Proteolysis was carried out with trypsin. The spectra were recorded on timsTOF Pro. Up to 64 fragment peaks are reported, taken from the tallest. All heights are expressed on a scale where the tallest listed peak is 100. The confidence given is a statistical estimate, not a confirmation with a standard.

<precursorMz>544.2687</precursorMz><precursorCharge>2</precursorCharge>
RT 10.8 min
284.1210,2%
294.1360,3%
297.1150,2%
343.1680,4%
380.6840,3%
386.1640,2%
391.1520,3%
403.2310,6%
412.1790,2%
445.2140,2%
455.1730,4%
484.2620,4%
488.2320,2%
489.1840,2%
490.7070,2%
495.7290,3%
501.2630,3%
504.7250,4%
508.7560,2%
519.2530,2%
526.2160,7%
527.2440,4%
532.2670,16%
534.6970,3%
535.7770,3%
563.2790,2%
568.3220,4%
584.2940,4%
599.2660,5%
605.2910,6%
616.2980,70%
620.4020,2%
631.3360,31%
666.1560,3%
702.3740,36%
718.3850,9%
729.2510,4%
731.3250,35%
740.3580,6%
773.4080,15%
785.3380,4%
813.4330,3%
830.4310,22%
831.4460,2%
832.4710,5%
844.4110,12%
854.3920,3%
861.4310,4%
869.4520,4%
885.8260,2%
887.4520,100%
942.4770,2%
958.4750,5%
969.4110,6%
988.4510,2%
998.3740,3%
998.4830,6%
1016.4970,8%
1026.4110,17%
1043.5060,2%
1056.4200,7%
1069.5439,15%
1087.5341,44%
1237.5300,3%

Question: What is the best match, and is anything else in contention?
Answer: AEGGAAVEVER, probability 99%

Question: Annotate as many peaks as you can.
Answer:
ion	m/z
b4-H2O	297.12
b5	386.16
y3	403.23
y10++	508.76
y4	532.27
y5	631.34
y6	702.37
y7	773.41
y8	830.43
y9-H2O	869.45
y9	887.45
y10-H2O	998.48
y10	1016.50
precursor	1087.53

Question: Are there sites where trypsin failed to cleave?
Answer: Count: 0.

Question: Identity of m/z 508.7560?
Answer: Ion: y10++. m/z: 508.7560. Corresponds to the last 10 residues (EGGAAVEVER), charge 2+.

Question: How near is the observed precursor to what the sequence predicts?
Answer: theoretical_mz=544.2726; error=-7.1 ppm.

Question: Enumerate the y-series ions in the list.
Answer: y3, y4, y5, y6, y7, y8, y9 and y10.